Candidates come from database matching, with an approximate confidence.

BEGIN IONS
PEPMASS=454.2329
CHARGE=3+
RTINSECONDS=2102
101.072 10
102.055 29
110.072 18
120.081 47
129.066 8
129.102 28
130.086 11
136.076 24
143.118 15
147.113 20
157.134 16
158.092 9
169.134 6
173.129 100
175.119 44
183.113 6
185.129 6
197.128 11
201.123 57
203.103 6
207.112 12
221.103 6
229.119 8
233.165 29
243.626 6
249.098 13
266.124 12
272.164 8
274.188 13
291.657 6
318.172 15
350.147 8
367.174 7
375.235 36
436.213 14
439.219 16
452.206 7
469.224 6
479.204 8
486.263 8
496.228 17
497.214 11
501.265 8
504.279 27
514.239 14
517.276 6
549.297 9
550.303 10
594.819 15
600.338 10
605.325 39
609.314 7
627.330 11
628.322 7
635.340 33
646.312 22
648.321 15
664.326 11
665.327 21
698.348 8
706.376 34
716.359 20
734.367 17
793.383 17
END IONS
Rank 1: QHTFIETETVR
Conf.: very strong, 99%
Monoisotopic mass: 1359.6783 Da
Precursor mass error: -1.0 ppm
Backbone bonds with an ion: 9 of 10
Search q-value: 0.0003
Protein match: Coatomer subunit delta (CPC21, D7G727)
Taxon: Ectocarpus siliculosus
Peak labels: a1+ = 101.072 | immonium E = 102.055 | immonium H = 110.072 | immonium F = 120.081 | y1-NH3+ = 158.092 | y1+ = 175.119 | b2-NH3+ = 249.098 | b2+ = 266.124 | y2+ = 274.188 | b3-NH3+ = 350.147 | b3+ = 367.174 | y3+ = 375.235 | y4-H2O+ = 486.263 | b4-H2O+ = 496.228 | b4-NH3+ = 497.214 | y4+ = 504.279 | b4+ = 514.239 | y5+ = 605.325 | b5-H2O+ = 609.314 | b5+ = 627.330 | y6-H2O+ = 716.359 | y6+ = 734.367

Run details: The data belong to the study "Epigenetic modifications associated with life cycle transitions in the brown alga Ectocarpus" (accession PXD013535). Taxonomy: Ectocarpus siliculosus. Recorded for this sample: strain: Ec32; material: histones from isolated nuclei; extract: acid-extracted histones, SDS-PAGE gel band, protease digest. Digestion: trypsin. Instrument: Q Exactive HF-X (fragmentation by HCD).